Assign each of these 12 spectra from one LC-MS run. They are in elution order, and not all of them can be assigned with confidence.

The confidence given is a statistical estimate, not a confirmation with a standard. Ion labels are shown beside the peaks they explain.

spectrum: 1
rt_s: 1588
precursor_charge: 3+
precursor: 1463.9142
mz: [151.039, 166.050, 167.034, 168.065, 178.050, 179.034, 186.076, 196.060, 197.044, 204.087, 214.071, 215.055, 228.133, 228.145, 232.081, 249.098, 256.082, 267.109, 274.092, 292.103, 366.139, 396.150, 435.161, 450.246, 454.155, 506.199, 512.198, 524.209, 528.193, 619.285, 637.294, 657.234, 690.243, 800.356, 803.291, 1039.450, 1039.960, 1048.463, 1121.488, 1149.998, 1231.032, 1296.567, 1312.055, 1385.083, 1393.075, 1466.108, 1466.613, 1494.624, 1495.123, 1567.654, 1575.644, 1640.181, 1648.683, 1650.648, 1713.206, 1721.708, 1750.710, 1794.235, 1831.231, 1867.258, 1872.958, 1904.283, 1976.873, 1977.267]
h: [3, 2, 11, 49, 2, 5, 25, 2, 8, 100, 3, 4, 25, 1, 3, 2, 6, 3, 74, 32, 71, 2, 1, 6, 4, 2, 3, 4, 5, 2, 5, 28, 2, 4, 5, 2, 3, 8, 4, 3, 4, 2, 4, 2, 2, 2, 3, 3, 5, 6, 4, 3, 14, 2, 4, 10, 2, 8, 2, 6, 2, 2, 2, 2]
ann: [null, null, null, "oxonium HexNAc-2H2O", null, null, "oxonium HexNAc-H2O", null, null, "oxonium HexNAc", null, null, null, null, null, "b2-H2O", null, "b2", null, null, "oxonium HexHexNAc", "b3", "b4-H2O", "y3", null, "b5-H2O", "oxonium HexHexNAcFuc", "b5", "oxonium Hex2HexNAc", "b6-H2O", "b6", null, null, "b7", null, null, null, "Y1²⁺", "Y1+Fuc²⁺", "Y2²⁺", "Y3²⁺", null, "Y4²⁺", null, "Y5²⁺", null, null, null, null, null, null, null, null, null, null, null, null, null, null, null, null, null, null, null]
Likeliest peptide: EHEGAIYPDNTTDFQR carrying about 2497 Da of N-glycan of unsettled composition 0.90

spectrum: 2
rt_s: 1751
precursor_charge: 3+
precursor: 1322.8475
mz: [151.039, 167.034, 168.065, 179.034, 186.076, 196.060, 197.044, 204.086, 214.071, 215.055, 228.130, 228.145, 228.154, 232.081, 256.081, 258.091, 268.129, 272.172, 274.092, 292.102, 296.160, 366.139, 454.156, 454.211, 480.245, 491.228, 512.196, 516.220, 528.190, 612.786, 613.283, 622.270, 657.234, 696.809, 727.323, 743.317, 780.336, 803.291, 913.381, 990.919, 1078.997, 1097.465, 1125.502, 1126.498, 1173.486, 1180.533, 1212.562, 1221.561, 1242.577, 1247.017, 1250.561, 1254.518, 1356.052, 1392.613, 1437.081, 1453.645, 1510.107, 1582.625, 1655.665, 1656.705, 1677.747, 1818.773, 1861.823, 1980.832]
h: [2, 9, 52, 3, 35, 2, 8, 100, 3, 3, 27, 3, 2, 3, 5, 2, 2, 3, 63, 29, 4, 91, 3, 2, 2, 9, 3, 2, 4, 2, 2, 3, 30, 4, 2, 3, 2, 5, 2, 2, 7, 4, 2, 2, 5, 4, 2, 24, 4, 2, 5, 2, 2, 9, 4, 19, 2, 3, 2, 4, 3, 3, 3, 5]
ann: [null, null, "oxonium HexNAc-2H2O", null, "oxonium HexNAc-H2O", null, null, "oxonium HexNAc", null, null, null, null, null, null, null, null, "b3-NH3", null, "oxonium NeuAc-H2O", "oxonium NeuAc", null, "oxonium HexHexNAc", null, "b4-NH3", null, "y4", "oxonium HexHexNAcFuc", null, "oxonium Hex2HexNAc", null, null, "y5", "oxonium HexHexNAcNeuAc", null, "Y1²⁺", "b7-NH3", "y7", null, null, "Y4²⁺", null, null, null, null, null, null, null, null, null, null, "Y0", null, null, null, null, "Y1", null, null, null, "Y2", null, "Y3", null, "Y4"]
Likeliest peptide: LGN[Glycan:HexNAc5Hex6Fuc1NeuAc2]WSAMPSC[Carbamidomethyl]K 0.90
Precursor mass error: -0.1 ppm
Residues whose order the peaks leave open: L1-W4, S5-A6, P8-K11

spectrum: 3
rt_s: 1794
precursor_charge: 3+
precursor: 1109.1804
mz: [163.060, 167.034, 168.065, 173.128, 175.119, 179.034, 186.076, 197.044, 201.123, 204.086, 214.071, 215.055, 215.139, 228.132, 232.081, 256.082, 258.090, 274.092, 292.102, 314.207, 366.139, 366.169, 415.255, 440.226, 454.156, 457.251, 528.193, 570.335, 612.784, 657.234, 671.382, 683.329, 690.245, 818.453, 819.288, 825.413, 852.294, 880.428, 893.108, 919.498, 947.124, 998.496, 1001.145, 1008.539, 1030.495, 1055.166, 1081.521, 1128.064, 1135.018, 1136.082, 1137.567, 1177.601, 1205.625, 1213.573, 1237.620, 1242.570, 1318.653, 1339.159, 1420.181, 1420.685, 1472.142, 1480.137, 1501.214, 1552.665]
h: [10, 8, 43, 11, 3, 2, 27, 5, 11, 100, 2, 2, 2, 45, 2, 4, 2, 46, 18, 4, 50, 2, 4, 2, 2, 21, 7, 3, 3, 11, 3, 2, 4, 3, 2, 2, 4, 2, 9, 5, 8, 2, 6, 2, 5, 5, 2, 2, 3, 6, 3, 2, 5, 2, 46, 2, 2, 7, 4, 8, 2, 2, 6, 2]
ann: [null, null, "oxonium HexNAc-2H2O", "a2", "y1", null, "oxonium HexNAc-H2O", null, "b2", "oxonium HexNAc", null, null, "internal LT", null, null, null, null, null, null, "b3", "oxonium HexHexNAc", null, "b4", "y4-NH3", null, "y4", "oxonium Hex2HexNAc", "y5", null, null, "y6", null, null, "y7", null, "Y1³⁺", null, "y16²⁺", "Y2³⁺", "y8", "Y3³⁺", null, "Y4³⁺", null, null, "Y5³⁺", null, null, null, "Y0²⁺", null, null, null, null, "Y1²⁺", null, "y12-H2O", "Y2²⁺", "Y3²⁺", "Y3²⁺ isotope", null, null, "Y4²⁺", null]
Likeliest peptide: TVLTPATNHM[Oxidation]GNVTFTIPANR plus an N-glycan near 1054 Da; its composition is open 0.90

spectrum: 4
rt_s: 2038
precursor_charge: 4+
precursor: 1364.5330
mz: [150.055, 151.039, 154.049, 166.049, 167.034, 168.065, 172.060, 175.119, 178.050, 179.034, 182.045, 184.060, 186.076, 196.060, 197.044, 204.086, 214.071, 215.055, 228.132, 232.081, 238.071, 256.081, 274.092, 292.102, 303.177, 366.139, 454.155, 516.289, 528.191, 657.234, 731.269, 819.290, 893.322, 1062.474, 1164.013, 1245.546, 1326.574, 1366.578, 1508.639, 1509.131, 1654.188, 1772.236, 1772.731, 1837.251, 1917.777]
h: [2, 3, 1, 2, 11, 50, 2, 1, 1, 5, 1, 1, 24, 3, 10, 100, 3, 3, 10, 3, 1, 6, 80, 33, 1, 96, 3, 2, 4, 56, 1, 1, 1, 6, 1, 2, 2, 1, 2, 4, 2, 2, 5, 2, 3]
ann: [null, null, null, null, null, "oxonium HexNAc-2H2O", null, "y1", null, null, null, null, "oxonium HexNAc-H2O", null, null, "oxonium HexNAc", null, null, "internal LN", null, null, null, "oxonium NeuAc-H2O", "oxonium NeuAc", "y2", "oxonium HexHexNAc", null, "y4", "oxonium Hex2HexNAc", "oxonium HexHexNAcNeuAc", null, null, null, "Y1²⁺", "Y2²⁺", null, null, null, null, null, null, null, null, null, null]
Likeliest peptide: QNQC[Carbamidomethyl]FYNSSYLNVQR with an N-glycan of about 3534 Da, composition not settled 0.90

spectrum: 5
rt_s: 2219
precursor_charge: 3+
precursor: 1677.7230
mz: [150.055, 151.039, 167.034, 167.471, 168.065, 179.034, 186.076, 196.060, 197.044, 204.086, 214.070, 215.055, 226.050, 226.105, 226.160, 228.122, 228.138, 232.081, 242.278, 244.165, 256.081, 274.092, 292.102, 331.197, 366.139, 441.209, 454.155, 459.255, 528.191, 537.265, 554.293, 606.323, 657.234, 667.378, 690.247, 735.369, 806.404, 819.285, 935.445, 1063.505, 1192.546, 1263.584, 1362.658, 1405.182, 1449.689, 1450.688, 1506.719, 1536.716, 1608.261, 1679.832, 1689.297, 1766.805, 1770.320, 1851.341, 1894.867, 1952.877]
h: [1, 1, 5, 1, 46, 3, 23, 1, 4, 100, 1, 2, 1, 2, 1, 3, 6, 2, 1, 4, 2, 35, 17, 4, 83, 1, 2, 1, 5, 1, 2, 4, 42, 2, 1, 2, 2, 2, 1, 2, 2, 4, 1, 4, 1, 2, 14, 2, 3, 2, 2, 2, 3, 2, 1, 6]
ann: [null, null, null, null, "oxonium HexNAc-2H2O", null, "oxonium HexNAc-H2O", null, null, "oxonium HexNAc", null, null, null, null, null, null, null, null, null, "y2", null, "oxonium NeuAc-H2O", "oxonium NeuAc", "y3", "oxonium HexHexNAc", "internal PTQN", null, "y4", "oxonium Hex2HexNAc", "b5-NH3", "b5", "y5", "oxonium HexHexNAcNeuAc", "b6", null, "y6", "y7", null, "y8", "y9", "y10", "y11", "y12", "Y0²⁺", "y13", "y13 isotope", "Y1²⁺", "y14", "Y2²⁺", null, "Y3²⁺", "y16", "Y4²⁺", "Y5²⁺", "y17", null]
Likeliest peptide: LPTQNITFQTESSVAEQEAEFQSPK, glycosylated (about 2222 Da of glycan, composition uncertain) 0.90

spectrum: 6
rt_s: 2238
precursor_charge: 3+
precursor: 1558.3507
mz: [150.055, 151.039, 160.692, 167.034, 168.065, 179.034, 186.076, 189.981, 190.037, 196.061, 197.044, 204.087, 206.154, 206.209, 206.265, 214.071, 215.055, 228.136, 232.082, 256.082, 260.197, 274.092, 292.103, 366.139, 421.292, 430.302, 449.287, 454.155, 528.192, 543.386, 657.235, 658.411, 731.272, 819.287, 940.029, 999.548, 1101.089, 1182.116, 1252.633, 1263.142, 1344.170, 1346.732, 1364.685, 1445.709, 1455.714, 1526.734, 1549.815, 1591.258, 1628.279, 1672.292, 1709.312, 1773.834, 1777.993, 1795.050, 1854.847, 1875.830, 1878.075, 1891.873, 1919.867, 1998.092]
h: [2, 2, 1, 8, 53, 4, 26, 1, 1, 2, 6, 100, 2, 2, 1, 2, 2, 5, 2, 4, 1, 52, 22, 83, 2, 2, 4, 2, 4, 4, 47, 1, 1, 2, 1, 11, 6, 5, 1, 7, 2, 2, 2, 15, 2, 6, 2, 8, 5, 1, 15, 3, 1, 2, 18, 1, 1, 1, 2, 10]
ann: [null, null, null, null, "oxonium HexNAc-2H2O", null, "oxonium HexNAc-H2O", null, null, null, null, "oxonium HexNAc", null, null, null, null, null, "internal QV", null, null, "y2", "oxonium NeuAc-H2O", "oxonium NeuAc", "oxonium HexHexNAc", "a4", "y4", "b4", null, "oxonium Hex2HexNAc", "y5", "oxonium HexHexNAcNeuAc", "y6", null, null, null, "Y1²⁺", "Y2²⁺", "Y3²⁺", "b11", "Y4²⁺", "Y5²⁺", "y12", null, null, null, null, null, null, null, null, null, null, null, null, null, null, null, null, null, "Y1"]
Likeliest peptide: VVLHPNYSQVDIGLIK carrying about 2878 Da of N-glycan of unsettled composition 0.90

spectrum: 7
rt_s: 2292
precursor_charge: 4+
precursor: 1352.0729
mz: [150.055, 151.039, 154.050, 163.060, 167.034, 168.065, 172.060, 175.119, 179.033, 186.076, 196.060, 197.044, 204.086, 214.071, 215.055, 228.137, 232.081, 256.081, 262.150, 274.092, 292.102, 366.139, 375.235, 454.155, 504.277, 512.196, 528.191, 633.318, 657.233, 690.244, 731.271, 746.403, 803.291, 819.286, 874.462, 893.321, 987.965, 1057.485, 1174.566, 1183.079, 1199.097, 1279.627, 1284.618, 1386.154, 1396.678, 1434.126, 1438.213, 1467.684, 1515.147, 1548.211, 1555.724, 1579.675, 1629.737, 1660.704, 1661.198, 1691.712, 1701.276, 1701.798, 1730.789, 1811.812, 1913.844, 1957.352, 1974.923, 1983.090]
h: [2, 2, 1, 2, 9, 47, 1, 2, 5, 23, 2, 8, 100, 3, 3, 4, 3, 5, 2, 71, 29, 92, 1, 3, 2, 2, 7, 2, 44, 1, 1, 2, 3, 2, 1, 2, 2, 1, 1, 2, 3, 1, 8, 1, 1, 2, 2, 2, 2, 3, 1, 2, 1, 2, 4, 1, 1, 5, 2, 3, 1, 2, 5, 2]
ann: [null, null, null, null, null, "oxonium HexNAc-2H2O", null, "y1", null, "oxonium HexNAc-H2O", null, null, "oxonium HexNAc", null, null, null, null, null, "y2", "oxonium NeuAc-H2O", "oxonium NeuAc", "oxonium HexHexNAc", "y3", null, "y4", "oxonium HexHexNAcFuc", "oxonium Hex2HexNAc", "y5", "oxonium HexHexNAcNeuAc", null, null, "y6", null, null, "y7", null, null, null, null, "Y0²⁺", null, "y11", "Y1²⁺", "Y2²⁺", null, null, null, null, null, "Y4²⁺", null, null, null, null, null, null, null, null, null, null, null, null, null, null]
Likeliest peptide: AALAAFNAQNNGSNFQLEEISR with an N-glycan of about 3040 Da, composition not settled 0.90

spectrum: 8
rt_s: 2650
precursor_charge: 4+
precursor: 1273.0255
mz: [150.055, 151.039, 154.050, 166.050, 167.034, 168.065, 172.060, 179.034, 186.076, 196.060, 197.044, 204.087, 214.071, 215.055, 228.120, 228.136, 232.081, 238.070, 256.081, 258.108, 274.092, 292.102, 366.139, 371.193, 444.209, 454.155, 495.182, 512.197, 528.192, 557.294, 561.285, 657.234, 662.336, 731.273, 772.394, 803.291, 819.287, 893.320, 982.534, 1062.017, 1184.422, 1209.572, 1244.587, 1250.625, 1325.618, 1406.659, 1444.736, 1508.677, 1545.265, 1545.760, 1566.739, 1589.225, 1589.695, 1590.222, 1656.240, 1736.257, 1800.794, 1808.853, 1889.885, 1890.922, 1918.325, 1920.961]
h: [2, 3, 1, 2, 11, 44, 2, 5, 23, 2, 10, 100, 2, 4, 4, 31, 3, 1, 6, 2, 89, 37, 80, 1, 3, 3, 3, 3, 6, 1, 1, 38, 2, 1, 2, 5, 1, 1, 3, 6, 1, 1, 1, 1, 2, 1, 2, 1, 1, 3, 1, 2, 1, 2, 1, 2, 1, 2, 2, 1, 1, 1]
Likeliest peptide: not identified

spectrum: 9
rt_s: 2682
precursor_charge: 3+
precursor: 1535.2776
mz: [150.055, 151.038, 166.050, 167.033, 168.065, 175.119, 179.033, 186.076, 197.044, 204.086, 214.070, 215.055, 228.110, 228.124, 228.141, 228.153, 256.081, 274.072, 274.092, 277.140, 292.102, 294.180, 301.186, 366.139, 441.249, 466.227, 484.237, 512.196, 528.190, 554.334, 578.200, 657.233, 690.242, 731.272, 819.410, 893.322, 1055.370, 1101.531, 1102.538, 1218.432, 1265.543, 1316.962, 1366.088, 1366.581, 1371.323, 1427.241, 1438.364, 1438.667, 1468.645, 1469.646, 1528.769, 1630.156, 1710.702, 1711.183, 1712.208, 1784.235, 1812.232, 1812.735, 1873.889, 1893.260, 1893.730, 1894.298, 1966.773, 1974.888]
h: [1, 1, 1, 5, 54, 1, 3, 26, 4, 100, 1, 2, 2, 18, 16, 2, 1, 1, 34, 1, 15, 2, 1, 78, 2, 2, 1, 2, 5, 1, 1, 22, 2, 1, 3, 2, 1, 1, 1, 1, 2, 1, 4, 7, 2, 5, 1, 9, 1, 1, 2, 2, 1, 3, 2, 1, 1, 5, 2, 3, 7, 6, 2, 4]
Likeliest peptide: unassigned

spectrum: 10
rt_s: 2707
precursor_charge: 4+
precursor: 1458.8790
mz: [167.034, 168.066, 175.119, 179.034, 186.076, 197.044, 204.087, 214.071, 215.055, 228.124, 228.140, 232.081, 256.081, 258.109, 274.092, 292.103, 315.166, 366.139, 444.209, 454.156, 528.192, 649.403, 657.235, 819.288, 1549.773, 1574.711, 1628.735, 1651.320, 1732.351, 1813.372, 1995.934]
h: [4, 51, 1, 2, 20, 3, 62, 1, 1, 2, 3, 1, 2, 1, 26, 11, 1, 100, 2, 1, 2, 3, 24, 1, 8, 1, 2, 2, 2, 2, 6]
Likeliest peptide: unidentified

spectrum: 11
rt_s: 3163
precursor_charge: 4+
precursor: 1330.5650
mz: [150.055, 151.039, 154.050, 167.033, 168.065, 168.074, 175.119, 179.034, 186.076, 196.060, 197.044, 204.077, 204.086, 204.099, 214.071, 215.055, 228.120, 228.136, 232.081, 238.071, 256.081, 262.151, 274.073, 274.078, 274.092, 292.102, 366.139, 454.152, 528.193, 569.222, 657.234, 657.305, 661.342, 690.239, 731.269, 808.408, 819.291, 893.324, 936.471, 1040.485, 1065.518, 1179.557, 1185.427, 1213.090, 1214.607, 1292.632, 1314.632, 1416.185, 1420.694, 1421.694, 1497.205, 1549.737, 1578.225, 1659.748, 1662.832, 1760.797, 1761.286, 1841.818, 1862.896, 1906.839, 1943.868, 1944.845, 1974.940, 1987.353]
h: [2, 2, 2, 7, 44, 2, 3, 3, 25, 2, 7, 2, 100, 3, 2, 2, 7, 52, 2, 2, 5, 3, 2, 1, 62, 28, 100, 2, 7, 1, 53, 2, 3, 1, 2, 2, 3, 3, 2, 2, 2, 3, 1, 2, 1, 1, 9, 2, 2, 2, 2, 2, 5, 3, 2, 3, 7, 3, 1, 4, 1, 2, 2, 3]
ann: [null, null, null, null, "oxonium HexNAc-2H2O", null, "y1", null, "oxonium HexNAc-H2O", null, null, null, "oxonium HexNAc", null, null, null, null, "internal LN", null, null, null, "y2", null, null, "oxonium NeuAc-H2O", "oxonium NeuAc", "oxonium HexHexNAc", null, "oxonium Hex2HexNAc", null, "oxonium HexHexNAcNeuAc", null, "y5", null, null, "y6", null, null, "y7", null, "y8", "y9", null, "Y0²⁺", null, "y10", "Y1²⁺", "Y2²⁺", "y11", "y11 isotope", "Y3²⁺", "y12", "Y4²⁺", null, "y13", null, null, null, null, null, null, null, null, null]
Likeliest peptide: M[Oxidation]LNTSSLLEQLNEQFNWVSR plus an N-glycan near 2894 Da; its composition is open 0.90

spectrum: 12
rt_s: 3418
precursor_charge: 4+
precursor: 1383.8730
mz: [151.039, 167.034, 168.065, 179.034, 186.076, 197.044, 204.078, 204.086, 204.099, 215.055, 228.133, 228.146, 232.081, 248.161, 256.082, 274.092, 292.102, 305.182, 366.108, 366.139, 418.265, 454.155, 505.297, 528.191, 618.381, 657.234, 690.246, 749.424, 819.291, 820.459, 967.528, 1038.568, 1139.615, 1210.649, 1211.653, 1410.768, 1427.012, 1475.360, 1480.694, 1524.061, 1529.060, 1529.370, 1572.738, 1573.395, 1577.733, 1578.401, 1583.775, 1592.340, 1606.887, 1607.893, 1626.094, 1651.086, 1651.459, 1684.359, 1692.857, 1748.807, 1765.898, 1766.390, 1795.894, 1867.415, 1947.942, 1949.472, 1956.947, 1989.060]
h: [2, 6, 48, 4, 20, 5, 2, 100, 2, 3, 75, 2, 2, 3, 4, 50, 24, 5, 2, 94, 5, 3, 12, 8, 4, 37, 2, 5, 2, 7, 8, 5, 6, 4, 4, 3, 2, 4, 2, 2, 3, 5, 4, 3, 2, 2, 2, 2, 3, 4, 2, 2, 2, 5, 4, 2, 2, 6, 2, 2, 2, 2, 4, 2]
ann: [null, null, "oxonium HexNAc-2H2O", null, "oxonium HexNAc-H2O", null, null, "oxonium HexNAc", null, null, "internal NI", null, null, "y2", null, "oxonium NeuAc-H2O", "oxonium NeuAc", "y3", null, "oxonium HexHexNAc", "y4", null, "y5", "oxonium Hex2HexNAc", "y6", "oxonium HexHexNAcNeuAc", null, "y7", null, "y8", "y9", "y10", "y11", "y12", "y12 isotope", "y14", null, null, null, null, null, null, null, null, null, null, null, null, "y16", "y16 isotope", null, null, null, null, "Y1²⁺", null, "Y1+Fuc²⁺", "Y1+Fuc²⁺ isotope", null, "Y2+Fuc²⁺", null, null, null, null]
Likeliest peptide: QLAHQSN[Glycan:HexNAc4Hex5Fuc1NeuAc2]STNIFFSPVSIATAFAMLSLGTK 0.90
Precursor mass error: +0.9 ppm
Residues whose order the peaks leave open: Q1-S14, P15-V16, S17-I18, T29-K30

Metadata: Sample details: material: serum. The protease used was trypsin. Dissociation method: HCD.